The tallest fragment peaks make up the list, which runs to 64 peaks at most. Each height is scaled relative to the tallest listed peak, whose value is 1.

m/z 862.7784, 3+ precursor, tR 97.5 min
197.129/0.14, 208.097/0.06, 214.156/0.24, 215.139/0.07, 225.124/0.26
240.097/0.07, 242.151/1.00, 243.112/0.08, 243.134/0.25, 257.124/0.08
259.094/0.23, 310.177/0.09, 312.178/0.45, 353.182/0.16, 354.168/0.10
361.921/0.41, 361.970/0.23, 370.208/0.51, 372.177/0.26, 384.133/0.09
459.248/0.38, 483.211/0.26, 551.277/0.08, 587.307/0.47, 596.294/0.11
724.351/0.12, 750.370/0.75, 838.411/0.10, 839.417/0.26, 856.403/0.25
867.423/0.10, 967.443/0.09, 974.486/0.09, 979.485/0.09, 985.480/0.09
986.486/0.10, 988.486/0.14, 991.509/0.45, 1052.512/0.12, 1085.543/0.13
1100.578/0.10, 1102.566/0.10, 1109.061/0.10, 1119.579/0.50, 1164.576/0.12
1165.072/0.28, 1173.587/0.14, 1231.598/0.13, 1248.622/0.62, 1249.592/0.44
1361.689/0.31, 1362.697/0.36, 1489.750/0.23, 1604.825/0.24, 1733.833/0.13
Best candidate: IQQIEELENQLEQQLYQFHR
Assignment confidence: 99%
Modifications: none
Chemical formula: C114H176N32O37
Monoisotopic mass: 2585.2874 Da
Intensity explained: 69%
Bond coverage: 12 of 19
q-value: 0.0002
Taxon: Dictyostelium discoideum
Measured neutral mass: 2585.313 Da
Assigned peaks:
312.178 → y2
459.248 → y3
587.307 → y4
750.370 → y5
991.509 → y7
1119.579 → y8
1248.622 → y9
1361.689 → y10
1489.750 → y11
1052.512 → y16++
1109.061 → y17++
242.151 → b2
370.208 → b3
974.486 → y7-NH3
1231.598 → y9-NH3
979.485 → y15-NH3++
1164.576 → y18-NH3++
225.124 → b2-NH3
353.182 → b3-NH3
724.351 → b6-NH3
214.156 → a2
215.139 → int(IE-CO)
243.112 → int(NQ)
243.134 → int(IE)
257.124 → int(QQ)
259.094 → int(EE)
354.168 → int(IEE-H2O)
372.177 → int(IEE)
1165.072 → y18-NH3++ isotope
1362.697 → y10 isotope

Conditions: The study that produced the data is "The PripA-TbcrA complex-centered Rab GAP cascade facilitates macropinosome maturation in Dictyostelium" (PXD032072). Species of origin: Dictyostelium discoideum. The protease here was trypsin. MS2 spectra: HCD, acquired on Q Exactive.